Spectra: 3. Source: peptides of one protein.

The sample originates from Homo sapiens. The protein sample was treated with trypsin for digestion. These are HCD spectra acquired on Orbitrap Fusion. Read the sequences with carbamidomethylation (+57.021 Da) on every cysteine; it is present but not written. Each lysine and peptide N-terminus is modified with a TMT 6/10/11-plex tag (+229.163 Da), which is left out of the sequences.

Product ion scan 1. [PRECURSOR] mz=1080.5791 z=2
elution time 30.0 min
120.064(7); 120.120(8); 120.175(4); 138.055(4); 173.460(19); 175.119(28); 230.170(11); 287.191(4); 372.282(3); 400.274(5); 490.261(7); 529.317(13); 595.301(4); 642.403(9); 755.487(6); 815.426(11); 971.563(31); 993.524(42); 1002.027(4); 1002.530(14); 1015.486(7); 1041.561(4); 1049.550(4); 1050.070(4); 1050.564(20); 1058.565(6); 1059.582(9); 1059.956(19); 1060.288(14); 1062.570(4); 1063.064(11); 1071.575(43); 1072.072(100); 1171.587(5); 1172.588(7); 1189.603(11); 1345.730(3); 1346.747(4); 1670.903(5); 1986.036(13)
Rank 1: GIEILTDMSRPVELSDR - very high
Annotation: precursor-NH3^2 (1072.072), precursor-H2O^2 (1071.575), b16^2 (993.524), b7 (971.563), y1 (175.119), b16 (1986.036), b3 (529.317), y10 (1189.603), y7 (815.426), whole tag (230.170), b4 (642.403), y4 (490.261), y10-H2O+i (1172.588), b5 (755.487), y9 (1058.565), y10-H2O (1171.587), b2 (400.274), b13 (1670.903), y10^2 (595.301), b1 (287.191), a2 (372.282), b10 (1345.730)

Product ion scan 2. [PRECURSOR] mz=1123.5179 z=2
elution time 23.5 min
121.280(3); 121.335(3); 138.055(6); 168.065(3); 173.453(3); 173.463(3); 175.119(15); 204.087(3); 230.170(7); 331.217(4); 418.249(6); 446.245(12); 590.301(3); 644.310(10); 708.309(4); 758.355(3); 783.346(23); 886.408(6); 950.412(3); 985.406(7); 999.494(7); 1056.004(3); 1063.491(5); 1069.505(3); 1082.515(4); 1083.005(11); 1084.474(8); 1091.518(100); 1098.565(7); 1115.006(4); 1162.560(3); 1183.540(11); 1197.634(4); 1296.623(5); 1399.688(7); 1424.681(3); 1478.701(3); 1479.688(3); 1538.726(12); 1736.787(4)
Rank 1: TDM(+15.99)DNQIVVSDYAQMDR - very high
Annotation: precursor-CH4SO^2 (1091.518), y6 (783.346), y1 (175.119), y13 (1538.726), b2 (446.245), y10 (1183.540), b4-CH4SO (644.310), y9 (1084.474), whole tag (230.170), b7-CH4SO (999.494), b8-CH4SO (1098.565), y8 (985.406), b11-CH4SO (1399.688), b6-CH4SO (886.408), a2 (418.249), y11 (1296.623), b7 (1063.491), b1 (331.217), y15-CH4SO (1736.787), b9-CH4SO (1197.634), b4 (708.309), precursor-NH3^2 (1115.006), b8 (1162.560), b6 (950.412), b5-CH4SO (758.355), y12 (1424.681)

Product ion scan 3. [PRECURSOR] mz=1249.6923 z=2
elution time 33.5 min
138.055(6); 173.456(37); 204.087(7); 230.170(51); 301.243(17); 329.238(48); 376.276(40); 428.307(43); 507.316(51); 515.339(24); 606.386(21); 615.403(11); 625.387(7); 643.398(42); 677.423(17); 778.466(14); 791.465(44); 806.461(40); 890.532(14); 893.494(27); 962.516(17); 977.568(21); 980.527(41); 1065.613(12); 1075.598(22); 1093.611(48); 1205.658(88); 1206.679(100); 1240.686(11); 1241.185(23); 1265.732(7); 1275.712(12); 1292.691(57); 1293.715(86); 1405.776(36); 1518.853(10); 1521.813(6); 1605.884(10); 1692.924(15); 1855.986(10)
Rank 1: VVSQYSSLLSPMSVNAVMK - very high
Annotation: y9 (1205.658), b10 (1293.715), y10 (1292.691), y2 (507.316), whole tag (230.170), b8 (1093.611), b1 (329.238), y5 (791.465), b2 (428.307), b4 (643.398), b7 (980.527), b5 (806.461), y1 (376.276), y11 (1405.776), b6 (893.494), b3 (515.339), precursor-NH3^2 (1241.185), b8-H2O (1075.598), y7 (977.568), y3 (606.386), y4 (677.423), a1 (301.243), b7-H2O (962.516), y14 (1692.924), a5 (778.466), y6 (890.532), a8 (1065.613), b10-H2O (1275.712), precursor-H2O^2 (1240.686), a4 (615.403), y12 (1518.853), y15 (1855.986), y13 (1605.884), a10 (1265.732), b4-H2O (625.387), b12 (1521.813)

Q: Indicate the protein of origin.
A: T-complex protein 1 subunit delta (CCT4, P50991).

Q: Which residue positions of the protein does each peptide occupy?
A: GIEILTDMSRPVELSDR (144-160), VVSQYSSLLSPMSVNAVMK (175-193), TDMDNQIVVSDYAQMDR (258-274).

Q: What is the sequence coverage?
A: The covered part amounts to 53 of 539 residues (10%).